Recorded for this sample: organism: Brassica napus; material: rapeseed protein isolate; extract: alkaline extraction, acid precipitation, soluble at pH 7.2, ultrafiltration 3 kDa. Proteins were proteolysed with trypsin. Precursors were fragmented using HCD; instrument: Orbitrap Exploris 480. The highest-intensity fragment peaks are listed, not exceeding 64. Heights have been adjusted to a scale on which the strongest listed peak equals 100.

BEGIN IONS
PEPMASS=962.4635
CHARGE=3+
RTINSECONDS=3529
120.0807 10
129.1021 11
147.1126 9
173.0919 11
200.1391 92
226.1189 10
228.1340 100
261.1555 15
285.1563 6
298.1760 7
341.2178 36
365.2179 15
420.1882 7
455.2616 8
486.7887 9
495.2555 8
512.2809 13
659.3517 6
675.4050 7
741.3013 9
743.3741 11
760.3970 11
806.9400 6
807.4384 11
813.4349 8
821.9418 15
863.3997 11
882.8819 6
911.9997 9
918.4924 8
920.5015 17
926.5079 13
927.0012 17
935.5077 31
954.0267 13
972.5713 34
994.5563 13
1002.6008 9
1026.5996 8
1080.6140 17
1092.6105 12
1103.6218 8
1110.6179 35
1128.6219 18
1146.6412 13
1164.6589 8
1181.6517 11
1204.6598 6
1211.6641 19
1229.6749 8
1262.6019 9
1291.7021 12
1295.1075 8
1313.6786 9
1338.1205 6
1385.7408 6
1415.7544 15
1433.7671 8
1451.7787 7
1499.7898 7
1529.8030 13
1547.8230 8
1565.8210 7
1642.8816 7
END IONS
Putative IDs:
  LPSPM[+15.9949]GESAVDC[+57.0215]AQLSTMPTVSLTIGGK plus a sodium ion in place of a proton (+21.982 Da), site not determined 20%
  IPSPM[+15.9949]GESAVDC[+57.0215]AQLSTMPTVSLTIGGK and a sodium ion in place of a proton (+21.982 Da), position not fixed by the fragments 20%
  none of these 60%
The sequence fits with Ile and with Leu.
Neutral mass: 2884.369 Da
Matched peaks, assuming the first: y1-H2O = 129.1021; y1 = 147.1126; y3 = 261.1555; b3 = 298.1760; y10²⁺ = 486.7887; y7 = 675.4050; y25³⁺ = 863.3997; y10 = 972.5713; y11 = 1103.6218; y12 = 1204.6598; y13 = 1291.7021; y26²⁺ = 1338.1205